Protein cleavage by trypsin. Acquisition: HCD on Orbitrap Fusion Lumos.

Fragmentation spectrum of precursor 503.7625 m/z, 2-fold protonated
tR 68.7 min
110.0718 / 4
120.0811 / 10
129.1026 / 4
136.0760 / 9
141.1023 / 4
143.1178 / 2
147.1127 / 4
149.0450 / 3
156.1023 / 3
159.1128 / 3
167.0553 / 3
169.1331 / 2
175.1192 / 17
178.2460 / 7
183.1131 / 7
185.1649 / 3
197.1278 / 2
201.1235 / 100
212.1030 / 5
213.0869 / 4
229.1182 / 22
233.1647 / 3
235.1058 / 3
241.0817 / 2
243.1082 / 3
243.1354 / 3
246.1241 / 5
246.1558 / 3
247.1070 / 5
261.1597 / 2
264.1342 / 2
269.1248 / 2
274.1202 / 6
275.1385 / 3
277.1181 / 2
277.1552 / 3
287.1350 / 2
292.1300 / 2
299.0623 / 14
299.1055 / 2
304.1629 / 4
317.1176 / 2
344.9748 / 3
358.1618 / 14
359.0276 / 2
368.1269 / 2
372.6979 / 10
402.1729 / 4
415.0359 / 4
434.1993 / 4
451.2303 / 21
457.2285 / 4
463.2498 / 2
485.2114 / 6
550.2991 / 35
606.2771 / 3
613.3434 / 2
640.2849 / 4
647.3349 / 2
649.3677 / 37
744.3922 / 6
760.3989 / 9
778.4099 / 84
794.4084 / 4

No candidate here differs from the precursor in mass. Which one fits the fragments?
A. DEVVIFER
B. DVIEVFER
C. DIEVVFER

It's C: DIEVVFER.

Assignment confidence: very high
Peak annotations:
| m/z | ion |
|---|---|
| 120.0811 | immonium F |
| 175.1192 | y1 |
| 201.1235 | a2 |
| 229.1182 | b2 |
| 243.1354 | internal-IE |
| 277.1181 | internal-FE |
| 287.1350 | y2-NH3 |
| 304.1629 | y2 |
| 358.1618 | b3 |
| 434.1993 | y3-NH3 |
| 451.2303 | y3 |
| 457.2285 | b4 |
| 550.2991 | y4 |
| 649.3677 | y5 |
| 760.3989 | y6-H2O |
| 778.4099 | y6 |